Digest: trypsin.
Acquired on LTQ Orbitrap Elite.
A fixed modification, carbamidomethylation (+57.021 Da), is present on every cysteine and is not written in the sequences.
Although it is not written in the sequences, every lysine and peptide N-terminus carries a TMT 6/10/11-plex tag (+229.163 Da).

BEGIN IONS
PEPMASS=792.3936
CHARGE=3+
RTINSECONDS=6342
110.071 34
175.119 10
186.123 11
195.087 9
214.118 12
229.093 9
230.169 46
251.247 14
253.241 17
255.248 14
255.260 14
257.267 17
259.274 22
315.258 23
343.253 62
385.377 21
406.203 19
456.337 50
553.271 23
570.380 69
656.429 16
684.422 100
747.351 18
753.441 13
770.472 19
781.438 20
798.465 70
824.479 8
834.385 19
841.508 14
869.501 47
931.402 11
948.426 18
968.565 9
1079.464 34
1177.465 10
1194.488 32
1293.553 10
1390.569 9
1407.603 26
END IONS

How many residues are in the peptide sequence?
Its length is 20 residues.

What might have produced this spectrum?
IINNNAVNVDMNSGHFSGSR
How sure: 0.99

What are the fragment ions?
110.071	immonium H
175.119	y1
186.123	int. VN-CO
195.087	int. GH
214.118	int. VN
229.093	int. NN
230.169	whole tag
315.258	a1
343.253	b1
406.203	y4
456.337	b2
553.271	y5
570.380	b3
656.429	a4
684.422	b4
747.351	y7
770.472	a5
781.438	b5-NH3
798.465	b5
834.385	y8
841.508	a6
869.501	b6
931.402	y9-NH3
948.426	y9
968.565	b7
1079.464	y10
1177.465	y11-NH3
1194.488	y11
1293.553	y12
1390.569	y13-NH3
1407.603	y13

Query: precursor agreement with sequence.
Compared with the calculated m/z (792.3956), the error amounts to -2.6 ppm.

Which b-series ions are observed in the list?
b1, b2, b3, b4, b5, b6 and b7.

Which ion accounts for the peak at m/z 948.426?
m/z 948.426 is assigned as y9, that is, the last 9 residues (NSGHFSGSR), charge 1+.

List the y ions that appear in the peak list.
y1, y4, y5, y7, y8, y9, y10, y11, y12 and y13.